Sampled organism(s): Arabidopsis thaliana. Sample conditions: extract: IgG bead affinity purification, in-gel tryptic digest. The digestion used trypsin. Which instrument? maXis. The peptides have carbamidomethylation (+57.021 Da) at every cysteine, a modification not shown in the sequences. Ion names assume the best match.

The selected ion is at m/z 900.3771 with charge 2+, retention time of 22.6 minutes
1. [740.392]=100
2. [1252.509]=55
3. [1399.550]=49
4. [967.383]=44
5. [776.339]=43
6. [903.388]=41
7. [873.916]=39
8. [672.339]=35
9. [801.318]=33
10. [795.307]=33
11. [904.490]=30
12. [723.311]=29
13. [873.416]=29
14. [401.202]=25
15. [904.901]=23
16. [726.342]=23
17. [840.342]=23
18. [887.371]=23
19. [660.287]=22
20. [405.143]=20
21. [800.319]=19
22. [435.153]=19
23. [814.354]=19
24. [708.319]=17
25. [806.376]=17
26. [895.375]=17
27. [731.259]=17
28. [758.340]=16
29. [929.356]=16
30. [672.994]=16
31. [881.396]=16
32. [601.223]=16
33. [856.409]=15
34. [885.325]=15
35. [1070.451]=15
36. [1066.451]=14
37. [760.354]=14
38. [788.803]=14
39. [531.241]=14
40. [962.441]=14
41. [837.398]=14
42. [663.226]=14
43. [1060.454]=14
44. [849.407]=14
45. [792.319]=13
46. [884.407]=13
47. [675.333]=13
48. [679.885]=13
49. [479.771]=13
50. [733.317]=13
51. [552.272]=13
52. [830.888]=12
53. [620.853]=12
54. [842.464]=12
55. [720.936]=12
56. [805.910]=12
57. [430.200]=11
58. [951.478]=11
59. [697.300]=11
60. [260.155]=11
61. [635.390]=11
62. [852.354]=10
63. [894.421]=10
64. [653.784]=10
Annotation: 723.311 y7, 852.354 y8, 967.383 y9, 1066.451 y10, 1252.509 y12, 1399.550 y13, 800.319 y15++, 401.202 b4
Suggested sequence: SIAEM(+15.99)GEVDEDSESSAK (0.90)
Modifications: oxidation on M5
Formula: C70H114N18O35S
Precursor mass error: -1.0 ppm
Matched intensity: 18%
Bond coverage: 7 of 16
Precursor neutral mass: 1798.740 Da
Stretches of unproven order: S1-I2, A3-E4, G6-E7, D11-K17